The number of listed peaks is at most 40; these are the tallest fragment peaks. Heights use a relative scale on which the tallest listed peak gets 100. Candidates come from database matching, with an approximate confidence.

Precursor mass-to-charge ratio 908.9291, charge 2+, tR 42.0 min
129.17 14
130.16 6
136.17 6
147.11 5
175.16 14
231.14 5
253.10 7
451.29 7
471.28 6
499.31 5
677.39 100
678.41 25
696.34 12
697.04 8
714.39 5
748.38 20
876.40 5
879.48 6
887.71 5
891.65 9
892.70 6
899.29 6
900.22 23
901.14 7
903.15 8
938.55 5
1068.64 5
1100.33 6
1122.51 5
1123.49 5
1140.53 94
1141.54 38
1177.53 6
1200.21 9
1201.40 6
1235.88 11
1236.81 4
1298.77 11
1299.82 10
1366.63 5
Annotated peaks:
175.16: y1 +R
451.29: y3 +YL
677.39: y5 +PE
879.48: y7 +SD
696.34: y11 2+
938.55: b7
1140.53: b9 +SD
1366.63: b11 +PE
1123.49: b9-NH3
900.22: precursor-H2O 2+
1141.54: b9 isotope
Best hit: YFDRINESDPEYLR 99%
Chemical formula: C81H117N21O27 | Intensity explained: 57% | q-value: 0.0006 | Source protein: Gamma-adducin (Add3, Q9QYB5) | Location: 24-37 | Taxon: Mus musculus | Neutral mass: 1815.844 Da | Order not fixed by the main ion series: Y1-D3, R4-E7, S8-D9, P10-E11, Y12-L13

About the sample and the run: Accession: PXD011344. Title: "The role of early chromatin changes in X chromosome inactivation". Species of origin: Mus musculus. Recorded for this sample: strain: TX1072 female embryonic stem cell line or derived clone; material: embryonic stem cell nuclear extract; extract: anti-FLAG immunoprecipitation, on-bead digest. The protein sample was treated with trypsin for digestion. Which instrument and fragmentation? Orbitrap Fusion and HCD. Fragment masses are of low resolution, good to about 0.5 m/z.